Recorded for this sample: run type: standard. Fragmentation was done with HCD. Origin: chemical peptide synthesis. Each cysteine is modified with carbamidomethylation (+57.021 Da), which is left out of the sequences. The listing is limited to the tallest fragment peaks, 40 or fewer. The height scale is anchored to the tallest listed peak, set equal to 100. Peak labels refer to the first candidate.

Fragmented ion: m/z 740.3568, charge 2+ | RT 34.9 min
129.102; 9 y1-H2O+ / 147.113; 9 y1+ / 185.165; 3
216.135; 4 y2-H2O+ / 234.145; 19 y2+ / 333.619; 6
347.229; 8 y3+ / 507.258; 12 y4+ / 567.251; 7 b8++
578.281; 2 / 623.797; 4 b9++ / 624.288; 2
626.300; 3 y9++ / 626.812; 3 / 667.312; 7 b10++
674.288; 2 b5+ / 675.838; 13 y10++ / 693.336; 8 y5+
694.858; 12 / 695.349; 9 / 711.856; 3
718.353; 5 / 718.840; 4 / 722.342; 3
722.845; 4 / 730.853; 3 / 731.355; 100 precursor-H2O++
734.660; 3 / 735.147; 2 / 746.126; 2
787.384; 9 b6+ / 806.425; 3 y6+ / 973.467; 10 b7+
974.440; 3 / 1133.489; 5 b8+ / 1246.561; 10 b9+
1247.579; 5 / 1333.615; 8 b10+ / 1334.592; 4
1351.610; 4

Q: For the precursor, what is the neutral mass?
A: The neutral mass is 1478.699 Da, from (m/z − 1.00728) × 2.

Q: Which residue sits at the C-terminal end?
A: Lysine, K.

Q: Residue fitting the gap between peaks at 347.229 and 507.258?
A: The interval measures 160.029 and matches cysteine (C) with carbamidomethylation, residue mass 160.031.

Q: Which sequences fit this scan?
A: EVCRELWCLSK
Match probability: 99%

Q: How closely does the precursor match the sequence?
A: theoretical_mz=740.3578; error=-1.3 ppm.

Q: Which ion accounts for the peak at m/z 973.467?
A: The peak at m/z 973.467 is the ion b7+, which here means the first 7 residues (EVCRELW), charge 1+.